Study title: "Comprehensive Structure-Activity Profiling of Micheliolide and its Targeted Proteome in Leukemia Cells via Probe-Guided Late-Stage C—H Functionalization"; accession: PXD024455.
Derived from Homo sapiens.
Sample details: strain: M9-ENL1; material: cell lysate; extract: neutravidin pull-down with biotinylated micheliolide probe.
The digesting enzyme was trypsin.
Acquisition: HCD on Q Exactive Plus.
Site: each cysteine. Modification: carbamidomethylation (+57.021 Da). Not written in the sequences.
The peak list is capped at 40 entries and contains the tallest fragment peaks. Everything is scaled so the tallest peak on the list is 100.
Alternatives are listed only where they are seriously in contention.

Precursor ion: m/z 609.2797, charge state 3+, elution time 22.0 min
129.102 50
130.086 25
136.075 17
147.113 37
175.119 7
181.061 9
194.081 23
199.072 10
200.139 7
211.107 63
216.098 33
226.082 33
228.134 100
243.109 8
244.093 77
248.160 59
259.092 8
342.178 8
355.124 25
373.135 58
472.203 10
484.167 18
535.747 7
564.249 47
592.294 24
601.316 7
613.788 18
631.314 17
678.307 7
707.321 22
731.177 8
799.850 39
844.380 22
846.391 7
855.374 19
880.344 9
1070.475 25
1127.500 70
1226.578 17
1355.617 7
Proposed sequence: VQNEEVGPEHDSQETK
Confidence: high, 99%
Formula: C74H116N22O32
Precursor error: +2.6 ppm
Explained intensity: 85%
Bond coverage: 11 of 15
Protein match: CapZ-interacting protein (RCSD1, Q6JBY9)
Residues: 322-337
Protein's organism: Homo sapiens
Precursor neutral mass: 1824.817 Da
Order not fixed by the main ion series: V1-Q2, P8-E9, S12-E14
Ion assignments: y1-H2O (129.102), y1-NH3 (130.086), y1 (147.113), a2 (200.139), b2-NH3 (211.107), SQ internal (216.098), NE-H2O internal (226.082), b2 (228.134), QN internal (243.109), NE internal (244.093), y2 (248.160), EE internal (259.092), b3 (342.178), NEE-H2O internal (355.124), NEE internal (373.135), NEEV internal (472.203), y10++ (564.249), y5 (592.294), y11++ (613.788), y12++ (678.307), y6 (707.321), y14++ (799.850), y7 (844.380), y15-NH3++ (855.374), y9 (1070.475), y10 (1127.500), y12 (1355.617)